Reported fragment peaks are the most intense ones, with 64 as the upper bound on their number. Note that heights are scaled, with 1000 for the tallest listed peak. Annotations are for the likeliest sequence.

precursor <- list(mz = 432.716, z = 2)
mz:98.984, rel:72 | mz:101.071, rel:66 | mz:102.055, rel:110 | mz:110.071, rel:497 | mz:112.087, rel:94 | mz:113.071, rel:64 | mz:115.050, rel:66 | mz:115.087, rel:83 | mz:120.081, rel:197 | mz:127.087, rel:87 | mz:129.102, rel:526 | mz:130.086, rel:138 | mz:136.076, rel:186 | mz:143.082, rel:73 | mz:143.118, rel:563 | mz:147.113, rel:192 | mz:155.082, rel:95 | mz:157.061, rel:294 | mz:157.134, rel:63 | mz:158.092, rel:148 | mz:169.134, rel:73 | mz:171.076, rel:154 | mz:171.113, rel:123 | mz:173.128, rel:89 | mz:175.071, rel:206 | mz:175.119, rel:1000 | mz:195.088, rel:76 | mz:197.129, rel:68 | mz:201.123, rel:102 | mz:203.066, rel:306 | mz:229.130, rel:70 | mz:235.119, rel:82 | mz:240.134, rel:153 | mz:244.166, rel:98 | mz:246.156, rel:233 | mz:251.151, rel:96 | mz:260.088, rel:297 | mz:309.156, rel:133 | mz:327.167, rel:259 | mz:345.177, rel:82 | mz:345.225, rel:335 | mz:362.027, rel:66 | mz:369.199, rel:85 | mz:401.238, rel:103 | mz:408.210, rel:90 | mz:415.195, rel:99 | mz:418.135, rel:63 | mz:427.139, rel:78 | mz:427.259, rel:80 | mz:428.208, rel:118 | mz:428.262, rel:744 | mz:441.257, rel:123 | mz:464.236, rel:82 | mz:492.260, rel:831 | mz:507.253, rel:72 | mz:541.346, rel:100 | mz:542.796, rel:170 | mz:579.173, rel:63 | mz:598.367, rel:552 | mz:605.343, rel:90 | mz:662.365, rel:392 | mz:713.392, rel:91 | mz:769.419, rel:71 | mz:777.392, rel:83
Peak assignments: 112.087 imm. R-NH3 | 158.092 y1-NH3 | 175.071 a2 | 175.119 y1 | 203.066 b2 | 229.130 y2-NH3 | 246.156 y2 | 260.088 b3 | 345.225 y3 | 428.262 y4-CH4SO | 492.260 y4 | 541.346 y5-CH4SO | 598.367 y6-CH4SO | 605.343 y5 | 662.365 y6 | 713.392 y7-CH4SO | 777.392 y7
Top hit: SDGIM[+15.9949]VAR (almost certain, 99%)
Chemical formula: C34H61N11O13S | Calculated monoisotopic mass: 863.4171 Da | Bond coverage: 7 of 7 | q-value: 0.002 | Neutral mass: 863.417 Da

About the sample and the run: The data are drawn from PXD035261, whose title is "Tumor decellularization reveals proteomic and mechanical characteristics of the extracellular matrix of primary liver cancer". Sampled organism(s): Homo sapiens. Proteolysis: trypsin. MS/MS on Orbitrap Fusion Lumos, fragmentation by HCD.